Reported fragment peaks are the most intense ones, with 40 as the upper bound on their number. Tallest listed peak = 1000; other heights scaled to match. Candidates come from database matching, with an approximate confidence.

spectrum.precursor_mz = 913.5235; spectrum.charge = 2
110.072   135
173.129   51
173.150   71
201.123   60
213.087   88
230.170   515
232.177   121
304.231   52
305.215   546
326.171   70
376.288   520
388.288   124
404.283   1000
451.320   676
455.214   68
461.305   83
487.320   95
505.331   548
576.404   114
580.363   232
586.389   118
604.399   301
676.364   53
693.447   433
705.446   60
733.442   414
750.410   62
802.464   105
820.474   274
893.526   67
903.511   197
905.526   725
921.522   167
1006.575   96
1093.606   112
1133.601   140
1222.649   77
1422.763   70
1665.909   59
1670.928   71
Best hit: [TMTpro]-VTVESTPDLEK[TMTpro]
P(correct): 99%
Formula: C68[13C]14H138N14[15N]4O27 | Calculated mass: 1825.0330 Da | Explained intensity: 85% | From protein: Ensconsin (MAP7, Q14244) | Protein positions: 668-678 | Stretches of unproven order: P7-D8
Annotation: 404.283 b1 | 905.526 y5 | 451.320 y1 | 505.331 b2 | 305.215 cleaved tag | 376.288 a1 | 693.447 y3 | 733.442 b4 | 604.399 b3 | 820.474 b5 | 580.363 y2 | 903.511 b6-H2O | 921.522 b6 | 1133.601 b8 | 586.389 b3-H2O | 576.404 a3 | 1093.606 y7 | 802.464 b5-H2O | 1006.575 y6 | 487.320 b2-H2O | 213.087 int(PD) | 1222.649 y8 | 1422.763 y10 | 326.171 int(PDL) | 455.214 int(PDLE) | 893.526 a6 | 201.123 int(TV) | 705.446 a4 | 173.129 int(TV-CO)

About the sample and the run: Organism(s): Homo sapiens. The sample: strain: HepaRG. Proteins were proteolysed with trypsin.